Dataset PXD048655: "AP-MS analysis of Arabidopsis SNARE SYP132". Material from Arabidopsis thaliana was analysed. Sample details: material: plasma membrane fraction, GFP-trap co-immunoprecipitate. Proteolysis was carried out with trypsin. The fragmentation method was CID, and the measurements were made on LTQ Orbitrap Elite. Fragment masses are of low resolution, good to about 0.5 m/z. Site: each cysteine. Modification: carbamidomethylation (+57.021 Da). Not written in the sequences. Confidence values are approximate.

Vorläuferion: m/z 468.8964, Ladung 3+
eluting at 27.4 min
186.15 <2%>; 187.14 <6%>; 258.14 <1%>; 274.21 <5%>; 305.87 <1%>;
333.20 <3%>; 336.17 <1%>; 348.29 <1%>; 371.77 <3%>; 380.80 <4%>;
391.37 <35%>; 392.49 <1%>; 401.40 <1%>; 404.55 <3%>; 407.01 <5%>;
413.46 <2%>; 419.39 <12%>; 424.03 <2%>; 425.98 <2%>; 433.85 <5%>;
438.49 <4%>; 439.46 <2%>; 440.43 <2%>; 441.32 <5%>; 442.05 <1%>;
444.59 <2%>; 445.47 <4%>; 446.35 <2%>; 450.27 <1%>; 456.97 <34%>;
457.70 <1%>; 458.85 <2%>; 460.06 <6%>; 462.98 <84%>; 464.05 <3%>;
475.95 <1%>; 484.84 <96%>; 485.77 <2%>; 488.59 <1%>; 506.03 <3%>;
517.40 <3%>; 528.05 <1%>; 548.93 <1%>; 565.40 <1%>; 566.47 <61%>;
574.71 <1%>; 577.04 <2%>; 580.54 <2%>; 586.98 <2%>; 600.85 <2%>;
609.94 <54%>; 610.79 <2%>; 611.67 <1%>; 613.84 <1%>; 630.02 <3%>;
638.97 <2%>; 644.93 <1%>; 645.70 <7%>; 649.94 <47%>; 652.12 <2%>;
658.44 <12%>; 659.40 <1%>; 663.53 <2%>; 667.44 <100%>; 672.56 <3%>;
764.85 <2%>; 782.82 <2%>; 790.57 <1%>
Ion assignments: 187.14: b2 | 274.21: b3 | 333.20: y3 | 380.80: b7²⁺ | 419.39: b4-H2O | 441.32: y9²⁺ | 462.98: prec-H2O³⁺ | 484.84: y10²⁺ | 517.40: y5 | 566.47: y11²⁺ | 609.94: y12²⁺ | 630.02: b13²⁺ | 658.44: y13-H2O²⁺ | 667.44: y13²⁺
Suggested sequence: AN[+0.9840]SYSVHGAALGEK (prob. 98%)
Modified residues: deamidation on N2 | Calculated mass: 1403.6681 Da | Mass error: -0.5 ppm | Intensity explained: 67% | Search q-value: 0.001